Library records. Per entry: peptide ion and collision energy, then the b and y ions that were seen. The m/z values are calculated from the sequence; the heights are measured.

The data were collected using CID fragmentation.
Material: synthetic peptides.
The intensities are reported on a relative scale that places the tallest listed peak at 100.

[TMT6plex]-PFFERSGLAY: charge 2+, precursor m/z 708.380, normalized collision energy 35
253.118, 6 y2
398.203, 2 y7^2+
453.755, 31 b5^2+
474.291, 29 b2
497.271, 15 b6^2+
510.256, 3 y5
525.782, 24 b7^2+
545.272, 12 y9^2+
582.324, 77 b8^2+
617.843, 100 b9^2+
621.360, 27 b3
666.357, 53 y6
750.402, 44 b4
795.400, 14 y7
906.503, 5 b5
942.468, 23 y8
993.536, 2 b6
1050.557, 4 b7
1089.536, 18 y9
1163.641, 8 b8
1234.678, 4 b9

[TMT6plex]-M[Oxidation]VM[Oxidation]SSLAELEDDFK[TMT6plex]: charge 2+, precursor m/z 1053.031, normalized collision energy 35
376.276, 11 y1
377.206, 6 b1
476.274, 5 b2
523.344, 100 y2
623.309, 3 b3
638.371, 56 y3
710.341, 1 b4
753.398, 20 y4
797.373, 3 b5
864.932, 3 y13^2+
882.441, 19 y5
910.458, 11 b6
981.495, 10 b7
995.525, 31 y6
1110.537, 11 b8
1124.567, 18 y7
1195.604, 27 y8
1223.621, 5 b9
1308.688, 11 y9
1352.664, 7 b10
1395.720, 11 y10
1467.691, 17 b11
1482.753, 13 y11
1582.718, 23 b12
1629.788, 5 y12
1728.856, 5 y13
1729.786, 6 b13

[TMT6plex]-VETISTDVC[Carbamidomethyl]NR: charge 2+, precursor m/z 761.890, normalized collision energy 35
289.162, 2 y2
329.239, 11 b1
449.193, 3 y3
458.281, 22 b2
548.261, 100 y4
559.329, 19 b3
663.288, 4 y5
672.413, 20 b4
851.368, 22 y7
860.493, 3 b6
964.452, 12 y8
975.520, 94 b7
1065.499, 22 y9
1074.588, 12 b8
1194.542, 23 y10
1234.619, 4 b9
1348.662, 6 b10

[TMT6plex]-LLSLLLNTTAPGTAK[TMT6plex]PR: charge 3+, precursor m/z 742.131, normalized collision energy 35
272.172, 3 y2
315.218, 5 y3^2+
343.254, 12 b1
350.737, 1 y4^2+
401.261, 1 y5^2+
429.772, 3 y6^2+
456.338, 9 b2
478.298, 41 y7^2+
513.817, 20 y8^2+
543.370, 10 b3
564.340, 8 y9^2+
614.864, 7 y10^2+
629.430, 4 y3
656.454, 28 b4
671.886, 9 y11^2+
700.467, 4 y4
728.428, 13 y12^2+
769.539, 55 b5
784.970, 7 y13^2+
801.514, 4 y5
841.512, 4 y14^2+
858.536, 8 y6
882.623, 32 b6
885.028, 9 y15^2+
941.570, 9 y16^2+
955.589, 100 y7
977.111, 9 b15^2+
996.665, 11 b7
1025.637, 7 b16^2+
1026.626, 25 y8
1097.713, 4 b8
1127.673, 11 y9
1198.761, 2 b9
1228.721, 4 y10
1269.798, 3 b10
1342.764, 4 y11
1455.848, 2 y12

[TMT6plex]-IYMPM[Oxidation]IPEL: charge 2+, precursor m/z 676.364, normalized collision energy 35
358.197, 61 y3
471.281, 3 y4
506.318, 1 b2
637.358, 10 b3
715.370, 8 y6
846.410, 1 y7
881.446, 5 b5
994.530, 100 b6

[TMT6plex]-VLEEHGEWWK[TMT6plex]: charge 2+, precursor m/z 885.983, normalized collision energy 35
329.239, 36 b1
376.276, 51 y1
419.237, 2 b5^2+
442.323, 27 b2
447.748, 2 b6^2+
512.269, 7 b7^2+
536.282, 3 y6^2+
562.355, 51 y2
571.365, 67 b3
600.804, 1 y7^2+
605.309, 6 b8^2+
665.325, 2 y8^2+
698.348, 4 b9^2+
700.408, 100 b4
721.867, 16 y9^2+
748.434, 86 y3
837.467, 60 b5
894.488, 11 b6
934.498, 96 y5
1023.531, 72 b7
1071.557, 100 y6
1200.600, 42 y7
1209.610, 31 b8
1329.642, 29 y8
1395.689, 23 b9
1442.727, 40 y9

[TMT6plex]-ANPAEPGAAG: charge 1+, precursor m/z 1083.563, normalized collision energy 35
372.188, 3 y5
415.250, 11 b2
512.303, 4 b3
583.340, 12 b4
669.320, 4 y8
712.383, 100 b5
783.363, 2 y9
809.435, 2 b6
866.457, 5 b7
937.494, 13 b8
1008.531, 16 b9

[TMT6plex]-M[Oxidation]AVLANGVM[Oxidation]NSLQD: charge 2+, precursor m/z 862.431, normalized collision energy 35
262.103, 4 y2
375.187, 5 y3
377.206, 3 b1
448.243, 6 b2
462.219, 4 y4
547.311, 34 b3
576.262, 6 y5
660.395, 35 b4
723.298, 66 y6
731.432, 62 b5
822.366, 19 y7
845.475, 100 b6
879.388, 10 y8
902.497, 4 b7
993.431, 21 y9
1001.565, 32 b8
1064.468, 22 y10
1148.600, 14 b9
1177.552, 25 y11
1262.643, 6 b10
1276.620, 2 y12
1347.657, 3 y13
1349.675, 5 b11
1462.760, 24 b12

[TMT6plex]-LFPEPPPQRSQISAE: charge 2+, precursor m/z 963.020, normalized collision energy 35
343.254, 20 b1
490.323, 36 b2
556.788, 1 y10^2+
587.375, 2 b3
605.315, 4 y11^2+
646.372, 2 b9^2+
689.888, 4 b10^2+
716.418, 65 b4
718.362, 2 y13^2+
753.917, 10 b11^2+
790.405, 3 y7
791.897, 4 y14^2+
810.459, 13 b12^2+
813.471, 3 b5
853.975, 13 b13^2+
889.494, 15 b14^2+
910.524, 2 b6
1015.517, 6 y9
1112.569, 6 y10
1135.635, 2 b8
1209.622, 100 y11
1338.665, 2 y12
1435.718, 47 y13
1582.786, 14 y14

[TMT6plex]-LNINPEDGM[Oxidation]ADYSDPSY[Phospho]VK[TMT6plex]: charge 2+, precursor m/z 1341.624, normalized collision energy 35
376.276, 2 y1
457.297, 4 b2
475.344, 3 y2
570.381, 7 b3
684.424, 21 b4
718.374, 3 y3
781.477, 1 b5
805.406, 7 y4
902.459, 100 y5
910.520, 7 b6
999.916, 3 y15^2+
1017.486, 4 y6
1025.547, 92 b7
1056.937, 1 y16^2+
1082.568, 2 b8
1104.518, 6 y7
1113.479, 1 y17^2+
1170.501, 5 y18^2+
1229.603, 4 b9
1267.581, 25 y8
1300.641, 20 b10
1382.608, 4 y9
1415.667, 19 b11
1453.645, 3 y10
1578.731, 5 b12
1657.702, 30 y12
1665.763, 2 b13
1772.729, 2 y13
1780.790, 39 b14
1901.771, 2 y14
1998.824, 5 y15